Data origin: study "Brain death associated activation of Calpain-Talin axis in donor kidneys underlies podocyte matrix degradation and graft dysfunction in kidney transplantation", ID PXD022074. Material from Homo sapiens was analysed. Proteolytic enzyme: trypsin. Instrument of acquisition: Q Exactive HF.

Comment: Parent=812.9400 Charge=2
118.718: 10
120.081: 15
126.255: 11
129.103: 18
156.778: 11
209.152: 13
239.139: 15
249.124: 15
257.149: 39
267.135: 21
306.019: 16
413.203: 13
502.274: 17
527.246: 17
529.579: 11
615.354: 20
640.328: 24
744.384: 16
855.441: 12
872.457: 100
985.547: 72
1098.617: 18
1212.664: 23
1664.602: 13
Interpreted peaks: a2 (257.15) | b2-H2O (267.14) | b3 (413.20) | y4 (502.27) | b4 (527.25) | y5 (615.35) | b5 (640.33) | y7-NH3 (855.44) | y7 (872.46) | y8 (985.55) | y9 (1098.62) | y10 (1212.66)
Peptide matches:
1. [Acetyl]-ELQNLIQELQQAR, 85%
Calculated monoisotopic mass: 1623.8580 Da
Mass error: +4.6 ppm
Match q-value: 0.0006
From protein: Calbindin (CALB1, P05937)
Residues: 35-47
Observed mass: 1623.865 Da
Order taken from the database: E1-Q3, Q7-E8, Q10-R13